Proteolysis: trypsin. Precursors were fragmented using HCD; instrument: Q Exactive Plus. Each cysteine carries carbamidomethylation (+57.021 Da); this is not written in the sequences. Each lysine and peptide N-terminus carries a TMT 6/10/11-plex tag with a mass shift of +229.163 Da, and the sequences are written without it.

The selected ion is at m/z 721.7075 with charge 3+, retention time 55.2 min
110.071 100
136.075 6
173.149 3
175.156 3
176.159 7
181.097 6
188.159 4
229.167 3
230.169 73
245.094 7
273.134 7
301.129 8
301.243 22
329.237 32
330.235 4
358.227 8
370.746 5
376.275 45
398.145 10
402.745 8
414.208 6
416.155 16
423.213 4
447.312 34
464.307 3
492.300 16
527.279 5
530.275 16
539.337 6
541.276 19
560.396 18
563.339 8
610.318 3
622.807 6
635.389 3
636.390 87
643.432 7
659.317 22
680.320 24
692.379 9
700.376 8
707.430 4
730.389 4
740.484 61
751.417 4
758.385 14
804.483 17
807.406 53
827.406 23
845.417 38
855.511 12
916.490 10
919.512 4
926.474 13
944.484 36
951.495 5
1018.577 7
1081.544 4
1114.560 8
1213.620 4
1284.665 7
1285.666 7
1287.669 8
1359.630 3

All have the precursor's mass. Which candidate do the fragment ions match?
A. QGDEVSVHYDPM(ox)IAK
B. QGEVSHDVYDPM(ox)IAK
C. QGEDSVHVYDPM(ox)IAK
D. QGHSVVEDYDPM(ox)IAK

A - QGDEVSVHYDPM(ox)IAK. Matching b and y ions: 19 for A, 14 for B, 15 for C and 13 for D.

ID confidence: high
Marked peaks: {"y_1": 376.275, "y_2": 447.312, "y_3": 560.396, "y_4": 707.430, "y_5": 804.483, "y_5 2+": 402.745, "y_6": 919.512, "y_8 2+": 610.318, "b_1": 358.227, "b_3": 530.275, "b_4": 659.317, "b_5": 758.385, "b_6": 845.417, "b_7": 944.484, "b_8": 1081.544, "b_8 2+": 541.276, "b_9 2+": 622.807, "b_10": 1359.630, "b_10 2+": 680.320, "y_4-CH4SO": 643.432, "y_5-CH4SO": 740.484, "y_5-CH4SO 2+": 370.746, "y_6-CH4SO": 855.511, "y_7-CH4SO": 1018.577, "b_6-H2O": 827.406, "b_7-H2O": 926.474, "a_1": 330.235, "a_5": 730.389, "a_7": 916.490, "precursor-CH4SO 3+": 700.376, "int(PM(ox))": 245.094, "int(HY-CO)": 273.134, "int(HY)": 301.129, "int(HYD)": 416.155, "imm H": 110.071, "imm Y": 136.075, "intact tag": 230.169}